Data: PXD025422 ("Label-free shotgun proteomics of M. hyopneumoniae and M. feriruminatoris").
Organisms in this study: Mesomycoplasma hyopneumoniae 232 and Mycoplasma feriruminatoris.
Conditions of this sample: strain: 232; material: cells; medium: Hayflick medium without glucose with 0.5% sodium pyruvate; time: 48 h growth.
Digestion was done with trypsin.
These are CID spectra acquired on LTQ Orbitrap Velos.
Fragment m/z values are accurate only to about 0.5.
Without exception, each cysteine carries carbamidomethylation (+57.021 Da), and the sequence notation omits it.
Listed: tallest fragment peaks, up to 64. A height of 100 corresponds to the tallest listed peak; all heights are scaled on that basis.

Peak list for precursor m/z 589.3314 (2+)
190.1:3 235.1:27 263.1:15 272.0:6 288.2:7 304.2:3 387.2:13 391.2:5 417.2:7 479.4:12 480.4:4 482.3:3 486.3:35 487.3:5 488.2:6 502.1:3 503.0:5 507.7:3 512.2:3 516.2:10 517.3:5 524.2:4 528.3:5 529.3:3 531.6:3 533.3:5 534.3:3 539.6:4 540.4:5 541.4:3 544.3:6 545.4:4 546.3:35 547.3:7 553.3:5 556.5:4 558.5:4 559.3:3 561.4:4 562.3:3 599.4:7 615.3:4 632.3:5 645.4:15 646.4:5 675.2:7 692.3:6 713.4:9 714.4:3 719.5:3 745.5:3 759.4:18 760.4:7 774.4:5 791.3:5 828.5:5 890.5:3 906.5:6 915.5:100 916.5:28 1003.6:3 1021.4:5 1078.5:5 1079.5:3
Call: YVSDNIVVIR
Est. probability: 99%
Not ruled out: nothing close
Mods: none | Formula: C53H88N14O16 | Calculated mass: 1176.6503 Da | Error: -1.7 ppm | Share of listed intensity explained: 52% | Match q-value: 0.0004 | Taxon: Mesomycoplasma hyopneumoniae
Fragment matches: [(288.2, "y2"), (387.2, "y3"), (486.3, "y4"), (599.4, "y5"), (713.4, "y6"), (828.5, "y7"), (915.5, "y8"), (263.1, "b2"), (692.3, "b6"), (791.3, "b7"), (890.5, "b8"), (1003.6, "b9"), (675.2, "b6-NH3"), (774.4, "b7-NH3"), (235.1, "a2"), (487.3, "y4 13C"), (714.4, "y6 13C"), (916.5, "y8 13C")]